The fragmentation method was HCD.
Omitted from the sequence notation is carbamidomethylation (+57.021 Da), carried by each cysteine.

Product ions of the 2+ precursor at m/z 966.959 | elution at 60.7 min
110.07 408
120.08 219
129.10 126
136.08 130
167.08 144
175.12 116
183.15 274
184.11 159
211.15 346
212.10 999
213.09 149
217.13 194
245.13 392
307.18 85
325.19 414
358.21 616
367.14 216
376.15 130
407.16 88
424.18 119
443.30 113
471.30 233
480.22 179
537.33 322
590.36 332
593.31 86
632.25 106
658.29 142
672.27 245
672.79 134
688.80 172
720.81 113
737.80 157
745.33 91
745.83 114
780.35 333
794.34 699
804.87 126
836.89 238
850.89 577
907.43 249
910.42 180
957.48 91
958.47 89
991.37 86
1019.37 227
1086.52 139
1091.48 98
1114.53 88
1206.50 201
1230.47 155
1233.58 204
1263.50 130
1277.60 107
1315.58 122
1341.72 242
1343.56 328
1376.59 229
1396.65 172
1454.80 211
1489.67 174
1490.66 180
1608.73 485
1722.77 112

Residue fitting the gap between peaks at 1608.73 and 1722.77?
Measured gap 114.04 versus residue mass 114.04: a match to asparagine (N).

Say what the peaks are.
  590.36 y5
  957.48 y8 +DDH
  1086.52 y9 +E
  1233.58 y10 +F
  1396.65 y11 +Y
  1608.73 y13 +PD
  804.87 y13++
  1722.77 y14 +N
  910.42 y15++ +P
  211.15 b2 +IP
  325.19 b3 +N
  1091.48 b9
  1206.50 b10 +D
  1343.56 b11 +H
  720.81 b12++ +P
  794.34 b13++ +F
  850.89 b14++ +L
  907.43 b15++ +L
  307.18 b3-H2O
  183.15 a2
  184.11 internal PN-CO
  212.10 internal PN
  213.09 internal PD
  217.13 internal PF-CO
  245.13 internal PF
  358.21 internal PFL
  376.15 internal PDY
  424.18 internal PNPD
  471.30 internal PFLL
  110.07 imm. H
  120.08 imm. F
  136.08 imm. Y

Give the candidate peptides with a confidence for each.
IPNPDYFEDDHPFLLT, 0.99

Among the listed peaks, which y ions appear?
y5, y8, y9, y10, y11, y13, y14 and y15.